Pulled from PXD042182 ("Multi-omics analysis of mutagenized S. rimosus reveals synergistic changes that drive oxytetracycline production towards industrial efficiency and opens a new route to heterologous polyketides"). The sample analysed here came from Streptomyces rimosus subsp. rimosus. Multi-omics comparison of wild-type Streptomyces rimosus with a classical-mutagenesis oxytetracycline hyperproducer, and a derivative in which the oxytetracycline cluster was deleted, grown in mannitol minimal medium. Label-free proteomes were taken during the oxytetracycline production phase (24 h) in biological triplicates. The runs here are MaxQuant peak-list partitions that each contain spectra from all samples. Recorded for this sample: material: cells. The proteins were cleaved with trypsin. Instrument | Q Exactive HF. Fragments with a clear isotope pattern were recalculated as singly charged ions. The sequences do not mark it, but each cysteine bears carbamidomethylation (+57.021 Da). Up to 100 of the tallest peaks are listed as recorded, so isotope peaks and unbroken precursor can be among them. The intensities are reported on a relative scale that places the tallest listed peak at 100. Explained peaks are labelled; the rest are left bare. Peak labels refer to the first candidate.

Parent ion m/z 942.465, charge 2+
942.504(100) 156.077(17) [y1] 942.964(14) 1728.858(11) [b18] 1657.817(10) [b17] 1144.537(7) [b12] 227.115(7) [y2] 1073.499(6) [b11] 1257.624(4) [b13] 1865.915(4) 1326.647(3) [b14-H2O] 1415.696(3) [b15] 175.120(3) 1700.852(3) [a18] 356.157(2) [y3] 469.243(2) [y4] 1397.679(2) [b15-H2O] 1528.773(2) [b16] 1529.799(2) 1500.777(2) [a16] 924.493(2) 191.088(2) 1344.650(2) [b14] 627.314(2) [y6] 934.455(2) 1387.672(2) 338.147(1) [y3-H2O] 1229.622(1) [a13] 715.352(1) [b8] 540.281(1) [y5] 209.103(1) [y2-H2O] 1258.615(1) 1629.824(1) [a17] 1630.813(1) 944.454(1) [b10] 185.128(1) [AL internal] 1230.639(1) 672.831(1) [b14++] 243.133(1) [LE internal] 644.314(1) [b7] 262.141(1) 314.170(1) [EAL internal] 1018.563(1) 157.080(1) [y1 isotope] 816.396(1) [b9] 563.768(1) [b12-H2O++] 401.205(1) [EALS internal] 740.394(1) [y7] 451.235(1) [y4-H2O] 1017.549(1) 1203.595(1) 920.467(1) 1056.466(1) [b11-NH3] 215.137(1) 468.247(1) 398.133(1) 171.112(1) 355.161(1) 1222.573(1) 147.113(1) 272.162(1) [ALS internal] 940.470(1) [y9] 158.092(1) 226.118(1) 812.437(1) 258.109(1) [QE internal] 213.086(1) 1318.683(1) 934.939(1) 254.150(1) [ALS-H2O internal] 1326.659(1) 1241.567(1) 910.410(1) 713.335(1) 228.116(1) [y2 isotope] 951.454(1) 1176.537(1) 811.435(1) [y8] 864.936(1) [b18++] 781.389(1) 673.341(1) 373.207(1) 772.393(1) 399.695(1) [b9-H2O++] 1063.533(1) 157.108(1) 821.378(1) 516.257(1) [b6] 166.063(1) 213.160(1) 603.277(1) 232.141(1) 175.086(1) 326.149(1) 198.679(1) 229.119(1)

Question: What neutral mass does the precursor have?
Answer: 1882.915 Da, where the mass equals 2 times (m/z − 1.00728).

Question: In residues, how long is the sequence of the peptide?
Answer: 19 residues.

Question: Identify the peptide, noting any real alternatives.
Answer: RGSGSAQATQEALSALEAH (confidence 99%)

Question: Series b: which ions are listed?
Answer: b6, b7, b8, b9, b10, b11, b12, b13, b14, b15, b16, b17 and b18.